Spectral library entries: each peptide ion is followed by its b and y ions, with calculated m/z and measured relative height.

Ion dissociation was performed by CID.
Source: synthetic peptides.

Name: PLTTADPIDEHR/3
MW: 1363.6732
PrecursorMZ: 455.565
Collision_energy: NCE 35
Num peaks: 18
175.119 2 y(1)
211.144 7 b(2)
278.627 3 y(4)²⁺
312.178 6 y(2)
335.169 2 y(5)²⁺
383.696 100 y(6)²⁺
413.239 5 b(4)
441.220 45 y(3)
476.728 4 y(8)²⁺
484.277 2 b(5)
556.247 26 y(4)
577.775 40 y(10)²⁺
595.788 3 b(11)²⁺
599.304 35 b(6)
634.318 9 y(11)²⁺
669.331 2 y(5)
696.356 4 b(7)
766.384 6 y(6)

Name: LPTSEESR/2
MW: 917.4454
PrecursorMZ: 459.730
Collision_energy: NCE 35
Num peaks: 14
175.119 1 y(1)
211.144 7 b(2)
262.151 14 y(2)
312.192 3 b(3)
354.662 5 y(6)²⁺
391.194 9 y(3)
399.224 1 b(4)
403.188 100 y(7)²⁺
520.236 7 y(4)
528.266 2 b(5)
607.268 11 y(5)
657.309 7 b(6)
708.316 27 y(6)
805.369 8 y(7)

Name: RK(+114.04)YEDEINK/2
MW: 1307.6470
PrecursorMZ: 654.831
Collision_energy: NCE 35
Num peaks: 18
261.156 36 y(2)
309.658 2 y(5)²⁺
374.240 25 y(3)
468.215 5 b(6)²⁺
503.282 61 y(4)
524.757 11 b(7)²⁺
562.310 1 b(3)
576.780 38 y(8)²⁺
581.778 13 b(8)²⁺
618.309 19 y(5)
691.352 22 b(4)
747.352 1 y(6)
806.379 98 b(5)
910.415 3 y(7)
935.422 68 b(6)
1048.506 100 b(7)
1152.553 3 y(8)
1162.549 35 b(8)

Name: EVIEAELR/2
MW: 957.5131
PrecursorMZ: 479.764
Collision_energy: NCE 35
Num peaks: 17
175.119 11 y(1)
229.118 26 b(2)
244.645 2 y(4)²⁺
288.203 53 y(2)
309.166 2 y(5)²⁺
342.202 7 b(3)
365.708 86 y(6)²⁺
415.243 4 y(7)²⁺
417.246 60 y(3)
471.245 52 b(4)
488.283 91 y(4)
542.282 4 b(5)
617.325 100 y(5)
671.325 4 b(6)
730.409 41 y(6)
784.409 2 b(7)
829.478 4 y(7)

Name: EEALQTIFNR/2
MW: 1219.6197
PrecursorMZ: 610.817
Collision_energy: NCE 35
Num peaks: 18
259.092 5 b(2)
289.162 13 y(2)
330.130 8 b(3)
389.714 3 y(6)²⁺
436.230 100 y(3)
443.214 7 b(4)
446.256 5 y(7)²⁺
481.775 3 y(8)²⁺
546.296 1 y(9)²⁺
549.314 28 y(4)
571.272 10 b(5)
650.362 69 y(5)
672.320 4 b(6)
778.421 49 y(6)
785.404 9 b(7)
891.505 10 y(7)
932.472 2 b(8)
962.542 11 y(8)

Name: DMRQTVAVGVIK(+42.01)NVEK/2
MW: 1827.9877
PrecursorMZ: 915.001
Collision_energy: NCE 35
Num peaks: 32
375.224 3 y(3)
403.176 1 b(3)
489.267 4 y(4)
531.234 1 b(4)
632.282 2 b(5)
659.372 10 y(5)
670.871 2 b(12)²⁺
713.917 2 y(13)²⁺
727.893 1 b(13)²⁺
731.350 9 b(6)
772.456 8 y(6)
777.427 4 b(14)²⁺
791.967 3 y(14)²⁺
802.388 9 b(7)
841.948 3 b(15)²⁺
857.488 100 y(15)²⁺
871.525 4 y(7)
901.456 17 b(8)
928.546 10 y(8)
958.477 4 b(9)
1027.615 5 y(9)
1057.546 15 b(10)
1098.652 10 y(10)
1170.630 16 b(11)
1197.720 2 y(11)
1298.768 1 y(12)
1340.735 10 b(12)
1426.826 3 y(13)
1454.778 5 b(13)
1553.847 7 b(14)
1582.927 1 y(14)
1682.889 6 b(15)

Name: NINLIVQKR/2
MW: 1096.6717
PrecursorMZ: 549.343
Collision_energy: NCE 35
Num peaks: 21
175.119 8 y(1)
228.134 31 b(2)
265.674 2 y(4)²⁺
303.214 10 y(2)
322.216 3 y(5)²⁺
342.177 27 b(3)
378.758 5 y(6)²⁺
431.272 28 y(3)
435.780 92 y(7)²⁺
455.261 41 b(4)
462.287 8 b(8)²⁺
492.322 29 y(8)²⁺
530.341 87 y(4)
568.345 14 b(5)
643.425 80 y(5)
667.414 12 b(6)
756.509 44 y(6)
795.472 5 b(7)
870.552 100 y(7)
923.567 3 b(8)
983.636 2 y(8)

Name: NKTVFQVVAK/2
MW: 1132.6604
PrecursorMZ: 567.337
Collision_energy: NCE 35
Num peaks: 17
218.150 4 y(2)
243.145 25 b(2)
317.218 3 y(3)
344.193 11 b(3)
409.232 1 b(7)²⁺
416.287 3 y(4)
443.261 10 b(4)
510.316 11 y(9)²⁺
544.345 5 y(5)
590.330 2 b(5)
691.414 31 y(6)
718.388 2 b(6)
790.482 48 y(7)
817.457 3 b(7)
891.530 100 y(8)
916.525 9 b(8)
987.562 8 b(9)